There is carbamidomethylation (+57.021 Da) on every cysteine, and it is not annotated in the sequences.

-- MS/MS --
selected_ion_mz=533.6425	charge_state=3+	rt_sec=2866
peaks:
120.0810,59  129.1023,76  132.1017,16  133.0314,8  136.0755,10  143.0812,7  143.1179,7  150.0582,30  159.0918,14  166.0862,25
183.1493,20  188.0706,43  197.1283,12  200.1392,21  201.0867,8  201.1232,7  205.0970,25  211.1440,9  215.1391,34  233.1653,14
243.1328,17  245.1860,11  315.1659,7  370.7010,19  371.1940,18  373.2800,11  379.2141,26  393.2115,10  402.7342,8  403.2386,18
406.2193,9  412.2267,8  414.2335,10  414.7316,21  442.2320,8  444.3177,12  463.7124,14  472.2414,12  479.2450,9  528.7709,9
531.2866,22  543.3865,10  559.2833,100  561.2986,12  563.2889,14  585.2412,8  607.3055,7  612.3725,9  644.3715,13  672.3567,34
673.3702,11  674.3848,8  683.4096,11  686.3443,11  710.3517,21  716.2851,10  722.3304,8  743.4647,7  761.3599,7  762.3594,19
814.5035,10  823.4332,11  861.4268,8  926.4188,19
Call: KADKNEVAAEVAKLL
How sure: 0.90
Alternative assignments: none
Mods: none; Molecular formula: C70H123N19O23; Monoisotopic mass: 1597.9039 Da; Precursor mass error: +1.1 ppm; Organism: Homo sapiens; Order not fixed by the main ion series: K1-A2, K4-E6, A9-E10
Identified fragments: 132.1017 [y1]; 200.1392 [b2]; 245.1860 [y2]; 315.1659 [b3]; 373.2800 [y3]; 393.2115 [b7^2]; 444.3177 [y4]; 528.7709 [b10^2]; 543.3865 [y5]; 686.3443 [b6]; 743.4647 [y7]; 814.5035 [y8]

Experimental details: The origin of the sample is Homo sapiens. Anti-HA immunoprecipitation from HEK 293T cells; S-trap digestion with chymotrypsin, reduction and alkylation, Oasis HLB cleanup; nanoAcquity nanoLC on Q Exactive Plus, DDA Top10; Proteome Discoverer search for arginine methylation. Conditions of this sample: strain: HEK 293T; extract: chymotrypsin digest. The digest was prepared with chymotrypsin. The peptide ions were fragmented by HCD.